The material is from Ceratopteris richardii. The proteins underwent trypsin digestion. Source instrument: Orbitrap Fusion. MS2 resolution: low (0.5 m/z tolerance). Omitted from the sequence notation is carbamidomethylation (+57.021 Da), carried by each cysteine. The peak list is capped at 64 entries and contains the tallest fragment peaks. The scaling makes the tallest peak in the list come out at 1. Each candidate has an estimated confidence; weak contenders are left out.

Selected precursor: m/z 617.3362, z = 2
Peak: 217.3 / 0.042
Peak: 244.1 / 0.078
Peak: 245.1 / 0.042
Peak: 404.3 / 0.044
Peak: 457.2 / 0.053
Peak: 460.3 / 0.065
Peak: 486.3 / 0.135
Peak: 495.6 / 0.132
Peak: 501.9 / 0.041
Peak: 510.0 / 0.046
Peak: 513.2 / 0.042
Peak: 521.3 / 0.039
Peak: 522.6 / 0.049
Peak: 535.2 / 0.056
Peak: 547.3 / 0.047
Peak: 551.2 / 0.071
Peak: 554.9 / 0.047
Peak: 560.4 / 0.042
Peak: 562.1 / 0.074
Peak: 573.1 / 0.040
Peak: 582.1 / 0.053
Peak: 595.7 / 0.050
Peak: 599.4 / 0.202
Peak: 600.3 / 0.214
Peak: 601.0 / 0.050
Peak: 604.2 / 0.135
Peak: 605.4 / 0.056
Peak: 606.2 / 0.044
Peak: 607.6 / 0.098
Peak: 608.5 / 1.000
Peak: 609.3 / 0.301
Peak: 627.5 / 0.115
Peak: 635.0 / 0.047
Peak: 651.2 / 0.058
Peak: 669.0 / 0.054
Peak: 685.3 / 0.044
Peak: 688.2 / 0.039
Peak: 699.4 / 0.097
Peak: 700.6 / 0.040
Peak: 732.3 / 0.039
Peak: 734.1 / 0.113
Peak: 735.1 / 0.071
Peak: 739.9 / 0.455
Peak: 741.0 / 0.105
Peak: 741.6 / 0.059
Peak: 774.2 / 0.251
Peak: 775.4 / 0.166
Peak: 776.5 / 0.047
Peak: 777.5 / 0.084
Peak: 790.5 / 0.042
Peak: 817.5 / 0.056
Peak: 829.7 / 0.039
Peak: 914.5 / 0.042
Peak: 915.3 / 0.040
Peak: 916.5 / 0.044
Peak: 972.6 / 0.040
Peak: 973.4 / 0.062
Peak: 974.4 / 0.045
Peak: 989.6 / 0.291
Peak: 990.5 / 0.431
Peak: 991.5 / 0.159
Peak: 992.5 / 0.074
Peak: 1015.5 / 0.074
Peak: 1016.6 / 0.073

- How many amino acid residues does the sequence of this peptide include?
  It contains 11 residues.

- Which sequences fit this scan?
  #1 LMSQFGINVPK, 99%

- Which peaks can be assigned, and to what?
  244.1 y2 | 457.2 y4 | 627.5 y6 | 774.2 y7 | 989.6 y9 | 495.6 y9^2+ | 460.3 b4 | 607.6 b5 | 777.5 b7 | 990.5 b9 | 486.3 y9-H2O^2+ | 217.3 a2 | 608.5 p-H2O^2+ | 991.5 b9 13C

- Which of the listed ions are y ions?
  y2, y4, y6, y7 and y9.

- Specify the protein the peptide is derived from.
  Succinate--CoA ligase [ADP-forming] subunit beta, mitochondrial (KP509_13G077600, A0A8T2TJ41), residues 39 to 49.

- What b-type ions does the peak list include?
  b4, b5, b7 and b9.